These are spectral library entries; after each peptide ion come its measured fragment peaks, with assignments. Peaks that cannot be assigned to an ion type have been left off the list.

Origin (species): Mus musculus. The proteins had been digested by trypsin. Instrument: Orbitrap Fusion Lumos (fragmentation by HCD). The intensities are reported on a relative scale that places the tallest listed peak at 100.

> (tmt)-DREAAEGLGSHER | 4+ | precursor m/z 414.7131
158.092	5	y1-NH3
175.119	38	y1
197.103	4	SH-CO internal
201.087	4	EA internal
221.114	31	y3(2+)
225.098	8	SH internal
251.153	8	b2(2+)
255.625	4	y4-H2O(2+)
264.109	5	GSH-H2O internal
264.630	8	y4(2+)
267.109	6	HE internal
282.120	8	GSH internal
284.135	6	y5-H2O(2+)
286.151	4	y2-H2O
287.135	6	y2-NH3
293.141	6	y5(2+)
304.162	41	y2
315.674	10	b3(2+)
345.197	6	b1
351.193	11	b4(2+)
386.711	32	b5(2+)
411.162	4	GSHE internal
424.194	9	y3-NH3
441.220	26	y3
451.233	62	b6(2+)
470.738	5	b7-H2O(2+)
479.743	100	b7(2+)
484.272	6	b2-NH3
510.242	3	y4-H2O
528.253	17	y4
536.286	11	b8(2+)
564.796	9	b9(2+)
567.263	11	y5-H2O
568.247	6	y5-NH3
585.274	54	y5
613.314	18	b3-NH3
684.351	22	b4-NH3
698.358	3	y6
744.419	3	a5
755.385	17	y7
772.414	5	b5
884.425	3	y8
901.456	4	b6
941.451	6	b7-NH3
958.477	13	b7
How sure: 0.99